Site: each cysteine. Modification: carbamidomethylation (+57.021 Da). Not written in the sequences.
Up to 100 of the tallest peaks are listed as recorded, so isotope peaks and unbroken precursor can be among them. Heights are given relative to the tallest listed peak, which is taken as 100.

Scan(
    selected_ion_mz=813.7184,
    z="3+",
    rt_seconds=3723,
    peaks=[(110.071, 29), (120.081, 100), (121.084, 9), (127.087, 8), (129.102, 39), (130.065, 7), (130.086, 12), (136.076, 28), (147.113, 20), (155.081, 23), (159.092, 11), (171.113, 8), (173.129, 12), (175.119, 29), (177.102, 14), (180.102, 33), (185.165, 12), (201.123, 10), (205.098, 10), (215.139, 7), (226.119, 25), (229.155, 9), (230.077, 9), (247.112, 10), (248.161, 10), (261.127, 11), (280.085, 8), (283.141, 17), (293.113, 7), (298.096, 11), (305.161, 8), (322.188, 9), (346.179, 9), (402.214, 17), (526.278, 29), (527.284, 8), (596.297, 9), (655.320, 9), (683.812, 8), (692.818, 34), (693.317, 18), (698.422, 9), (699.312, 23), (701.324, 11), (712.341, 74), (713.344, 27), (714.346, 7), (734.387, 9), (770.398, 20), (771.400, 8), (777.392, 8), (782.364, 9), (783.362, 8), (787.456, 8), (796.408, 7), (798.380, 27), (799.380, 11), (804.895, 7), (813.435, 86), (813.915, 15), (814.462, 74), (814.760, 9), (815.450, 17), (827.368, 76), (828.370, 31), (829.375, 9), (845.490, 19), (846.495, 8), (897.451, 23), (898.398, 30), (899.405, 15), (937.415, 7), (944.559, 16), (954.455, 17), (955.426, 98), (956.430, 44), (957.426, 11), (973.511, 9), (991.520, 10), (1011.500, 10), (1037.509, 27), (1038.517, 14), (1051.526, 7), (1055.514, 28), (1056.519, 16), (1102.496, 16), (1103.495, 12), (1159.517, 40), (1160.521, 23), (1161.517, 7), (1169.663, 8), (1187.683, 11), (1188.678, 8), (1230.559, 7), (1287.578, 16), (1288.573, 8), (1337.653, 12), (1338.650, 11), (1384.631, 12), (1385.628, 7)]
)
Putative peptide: LM(ox)TEAHVVGTPGAGFGAN(deam)GEGFFR (confidence 0.99)
Modifications: oxidation on M2 and deamidation on N18
Theoretical neutral mass: 2438.1325 Da
Precursor error: +0.4 ppm
Residues whose order the peaks leave open: L1-M2, T3-H6, G9-T10, G21-F22
Annotation:
ion	m/z
imm H	110.071
imm F	120.081
imm F isotope	121.084
int. PG-CO	127.087
int. PG	155.081
y1	175.119
int. GF-CO	177.102
int. GF	205.098
int. PGA	226.119
b2	261.127
int. PGAG	283.141
y2-NH3	305.161
y2	322.188
y4	526.278
y4 isotope	527.284
b12-H2O++	596.297
y5	655.320
y14-H2O++	683.812
y14++	692.818
y14++ isotope	693.317
b6	699.312
y6	712.341
y6 isotope	713.344
y6 2nd isotope	714.346
b7-CH4SO	734.387
b7	798.380
b7 isotope	799.380
y7	827.368
y7 isotope	828.370
y7 2nd isotope	829.375
b8	897.451
y8	898.398
y8 isotope	899.405
y9-H2O	937.415
y9	955.426
y9 isotope	956.430
y9 2nd isotope	957.426
b10-CH4SO	991.520
b10-H2O	1037.509
b10-H2O isotope	1038.517
b10	1055.514
b10 isotope	1056.519
y10	1102.496
y10 isotope	1103.495
y11	1159.517
y11 isotope	1160.521
y11 2nd isotope	1161.517
y12	1230.559
y13	1287.578
y13 isotope	1288.573
b14	1337.653
b14 isotope	1338.650
y14	1384.631
y14 isotope	1385.628

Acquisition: The enzyme used for digestion was trypsin. The instrument was Orbitrap Exploris 480, and the fragmentation method was HCD.